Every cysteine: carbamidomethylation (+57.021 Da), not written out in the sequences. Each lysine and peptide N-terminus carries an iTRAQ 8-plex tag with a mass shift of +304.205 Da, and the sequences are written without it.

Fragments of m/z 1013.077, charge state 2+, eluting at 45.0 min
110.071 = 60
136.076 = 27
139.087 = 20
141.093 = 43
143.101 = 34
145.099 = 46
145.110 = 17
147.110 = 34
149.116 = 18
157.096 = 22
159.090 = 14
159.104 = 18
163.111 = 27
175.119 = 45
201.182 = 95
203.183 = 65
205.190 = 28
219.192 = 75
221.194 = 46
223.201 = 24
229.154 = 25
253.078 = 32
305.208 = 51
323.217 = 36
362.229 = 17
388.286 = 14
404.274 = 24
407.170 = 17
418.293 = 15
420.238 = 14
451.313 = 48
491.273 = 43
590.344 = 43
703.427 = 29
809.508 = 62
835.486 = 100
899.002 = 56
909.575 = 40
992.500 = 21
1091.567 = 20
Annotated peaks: y2 = 229.154; b1 = 362.229; b2 = 491.273; b3 = 590.344; b4 = 703.427; b6 = 992.500; b7 = 1091.567; b11 2+ = 899.002
Top hit: GEVICEVTTAKPL - high
PTMs: only the fixed ones; Chemical formula: C75[13C]14H153N21[15N]2O27S; Monoisotopic mass: 2024.1437 Da; Explained intensity: 17%; Cleavages seen: 7 of 12; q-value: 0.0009; From protein: Oligomycin sensitivity conferral protein (C7M84_001091, A0A3R7QVW0); Location: 126-138; Taxon: Penaeus vannamei; Order taken from the database: C5-E6, T8-K11, P12-L13

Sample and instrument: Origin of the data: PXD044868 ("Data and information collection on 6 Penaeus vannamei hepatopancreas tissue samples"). The material is from Penaeus vannamei. The sample: material: hepatopancreas; treatment: white spot syndrome virus infection; time: 12 h post infection. The sample was digested using trypsin. Acquisition was done on Q Exactive HF.